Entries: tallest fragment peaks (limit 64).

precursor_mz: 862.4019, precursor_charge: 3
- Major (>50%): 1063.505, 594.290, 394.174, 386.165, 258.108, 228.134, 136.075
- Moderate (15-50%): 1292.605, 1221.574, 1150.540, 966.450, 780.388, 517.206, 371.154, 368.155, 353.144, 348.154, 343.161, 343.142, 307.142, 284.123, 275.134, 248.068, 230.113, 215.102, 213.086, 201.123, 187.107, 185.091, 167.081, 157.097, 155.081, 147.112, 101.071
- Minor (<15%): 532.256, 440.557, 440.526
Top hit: [Carbamyl]-DVQMTQSPSYLAASPGESVSISC[Carbamidomethyl]K
Confidence: probable, 85%
Mods: carbamylation on the N-terminus and carbamidomethylation on C23
Molecular formula: C107H173N29O41S2
Error: +2.1 ppm
Matched intensity: 88%
Cleavages seen: 13 of 23
Residues whose order the peaks leave open: D1-V2, T5-L11, G16-E17, S18-V19, S20-I21
Labelled peaks: imm Q 101.071; imm Y 136.075; y1 147.112; int PG 155.081; int SP-CO 157.097; int SP-H2O 167.081; int SP 185.091; int SV 187.107; int SI 201.123; int VQ 228.134; a2 230.113; int SC[Carbamidomethyl] 248.068; b2 258.108; int PGE 284.123; y2 307.142; int PSY 348.154; b3-H2O 368.155; int SPGE 371.154; b3 386.165; y3 394.174; b4 517.206; y10²⁺ 532.256; y5 594.290; y7 780.388; y9 966.450; y10 1063.505; y11 1150.540; y12 1221.574; y13 1292.605

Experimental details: The sample was taken from Rattus norvegicus. Experimental condition: method: nanoLC-MS/MS, data-dependent acquisition, label-free. Digestion: trypsin.